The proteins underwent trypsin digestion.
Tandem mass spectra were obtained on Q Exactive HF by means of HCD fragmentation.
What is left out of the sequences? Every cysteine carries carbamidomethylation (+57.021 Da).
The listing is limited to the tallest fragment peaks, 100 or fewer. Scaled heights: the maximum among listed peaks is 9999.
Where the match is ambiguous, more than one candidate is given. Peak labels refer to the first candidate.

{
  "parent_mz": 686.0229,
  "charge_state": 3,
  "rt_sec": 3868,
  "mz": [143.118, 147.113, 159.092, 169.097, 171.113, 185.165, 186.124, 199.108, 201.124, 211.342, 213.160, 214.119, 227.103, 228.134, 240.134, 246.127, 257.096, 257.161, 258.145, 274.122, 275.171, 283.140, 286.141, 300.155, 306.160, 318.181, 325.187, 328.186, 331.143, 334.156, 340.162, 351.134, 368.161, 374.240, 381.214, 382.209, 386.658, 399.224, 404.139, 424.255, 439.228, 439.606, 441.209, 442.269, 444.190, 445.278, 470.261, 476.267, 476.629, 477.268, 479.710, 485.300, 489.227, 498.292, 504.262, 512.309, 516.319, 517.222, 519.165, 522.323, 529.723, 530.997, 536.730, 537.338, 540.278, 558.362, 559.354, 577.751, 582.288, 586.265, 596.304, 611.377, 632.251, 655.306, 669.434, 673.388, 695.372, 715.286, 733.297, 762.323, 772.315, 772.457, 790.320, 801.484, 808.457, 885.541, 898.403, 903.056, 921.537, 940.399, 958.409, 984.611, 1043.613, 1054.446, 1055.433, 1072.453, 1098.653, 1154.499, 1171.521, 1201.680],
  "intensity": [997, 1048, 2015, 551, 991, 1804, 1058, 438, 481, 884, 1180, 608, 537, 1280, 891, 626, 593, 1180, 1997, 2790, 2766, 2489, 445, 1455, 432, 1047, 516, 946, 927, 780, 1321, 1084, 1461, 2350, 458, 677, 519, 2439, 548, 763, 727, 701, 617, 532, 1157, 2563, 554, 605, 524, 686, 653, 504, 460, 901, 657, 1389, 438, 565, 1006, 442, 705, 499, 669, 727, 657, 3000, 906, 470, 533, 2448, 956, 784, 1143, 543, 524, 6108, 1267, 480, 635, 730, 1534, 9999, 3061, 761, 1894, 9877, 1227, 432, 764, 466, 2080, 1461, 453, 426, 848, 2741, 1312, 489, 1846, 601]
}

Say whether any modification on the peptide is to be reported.
Negative.

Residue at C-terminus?
Lysine, i.e. K.

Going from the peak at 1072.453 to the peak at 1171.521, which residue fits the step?
Spacing 99.068 -> valine (V), residue mass 99.068.

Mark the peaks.
internal AV-28: 143.118
y1: 147.113
W immonium: 159.092
internal PA: 169.097
internal AV: 171.113
internal VL-28: 185.165
internal NV-28: 186.124
internal VL: 213.160
internal NV: 214.119
internal VQ: 228.134
a2: 246.127
y2-18: 257.161
y2-17: 258.145
b2: 274.122
y2: 275.171
internal PAN: 283.140
internal DLA: 300.155
internal LVD: 328.186
b3: 331.143
internal GPAN: 340.162
y3: 374.240
internal PANV: 382.209
internal VDLA: 399.224
internal CGW: 404.139
y4: 445.278
a4: 489.227
b4: 517.222
internal CGWD: 519.165
y5: 558.362
b5: 632.251
y6: 673.388
b6-18: 715.286
b6: 733.297
a7: 762.323
b7-18: 772.315
y7: 772.457
b7: 790.320
y8: 885.541
b9-18: 940.399
b9: 958.409
y9: 984.611
b10-18: 1054.446
b10-17: 1055.433
b10: 1072.453
y10: 1098.653
b11-17: 1154.499
b11: 1171.521

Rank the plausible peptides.
ICGWDTGPANVLVDLAVQK
Reliability: 0.99

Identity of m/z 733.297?
mz=733.297; ion=b6; description=the first 6 residues (ICGWDT), charge 1+

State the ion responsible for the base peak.
mz=772.457; ion=y7; description=the last 7 residues (VDLAVQK), charge 1+

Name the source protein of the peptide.
Anhydro-N-acetylmuramic acid kinase (anmK, P74706), residues 191 to 209.

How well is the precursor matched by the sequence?
The m/z calculates to 686.0226, so the error is +0.5 ppm.